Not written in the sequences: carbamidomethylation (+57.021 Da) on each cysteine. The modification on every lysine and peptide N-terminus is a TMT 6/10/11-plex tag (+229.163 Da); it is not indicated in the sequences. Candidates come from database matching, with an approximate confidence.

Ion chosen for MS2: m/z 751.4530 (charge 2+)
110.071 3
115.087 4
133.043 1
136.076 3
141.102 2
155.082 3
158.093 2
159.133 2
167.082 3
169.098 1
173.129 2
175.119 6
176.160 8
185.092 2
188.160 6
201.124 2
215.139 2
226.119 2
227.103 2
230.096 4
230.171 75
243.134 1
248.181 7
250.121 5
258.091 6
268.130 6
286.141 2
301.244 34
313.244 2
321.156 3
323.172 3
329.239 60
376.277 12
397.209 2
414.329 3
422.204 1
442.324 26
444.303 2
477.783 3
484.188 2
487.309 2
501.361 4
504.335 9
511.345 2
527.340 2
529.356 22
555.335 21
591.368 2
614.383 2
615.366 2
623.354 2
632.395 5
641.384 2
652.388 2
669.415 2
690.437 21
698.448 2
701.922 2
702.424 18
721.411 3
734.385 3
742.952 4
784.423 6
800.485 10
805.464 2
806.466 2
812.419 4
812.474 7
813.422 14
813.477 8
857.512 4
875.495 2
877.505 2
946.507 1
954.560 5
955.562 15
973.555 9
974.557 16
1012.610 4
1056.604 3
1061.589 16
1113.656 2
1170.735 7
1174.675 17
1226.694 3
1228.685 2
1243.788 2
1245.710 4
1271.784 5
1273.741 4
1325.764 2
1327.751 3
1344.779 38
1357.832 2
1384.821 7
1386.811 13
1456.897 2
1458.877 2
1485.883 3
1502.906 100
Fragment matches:
690.437	y4
805.464	y5
973.555	y7
329.239	b1
442.324	b2
529.356	b3
812.474	b6
1384.821	b9
511.345	b3-18
301.244	a1
414.329	a2
501.361	a3
641.384	int PADK
230.171	tag ion
ID: VLSPADKTNV 0.99
Modified residues: only the fixed ones
Mass error: -0.2 ppm
Share of listed intensity explained: 35%
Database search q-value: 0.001
Protein match: Hemoglobin subunit alpha (HBA1, P69905)
Protein's organism: Homo sapiens
Measured neutral mass: 1500.891 Da
Residues whose order the peaks leave open: P4-A5, K7-N9

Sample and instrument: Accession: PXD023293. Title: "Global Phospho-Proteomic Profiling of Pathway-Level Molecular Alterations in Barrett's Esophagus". Sample organism: Homo sapiens. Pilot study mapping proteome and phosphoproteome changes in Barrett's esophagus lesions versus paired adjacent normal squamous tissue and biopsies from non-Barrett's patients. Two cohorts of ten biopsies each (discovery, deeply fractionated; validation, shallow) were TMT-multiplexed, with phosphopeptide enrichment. The sample: material: esophageal biopsy; multiplexed: Barrett's esophagus, paired adjacent normal and non-Barrett's control biopsies. Digestion of the proteins employed trypsin. These spectra were measured on Q Exactive HF-X. Peaks come from MaxQuant's processed lists, in which most multiply charged fragments are given as 1+.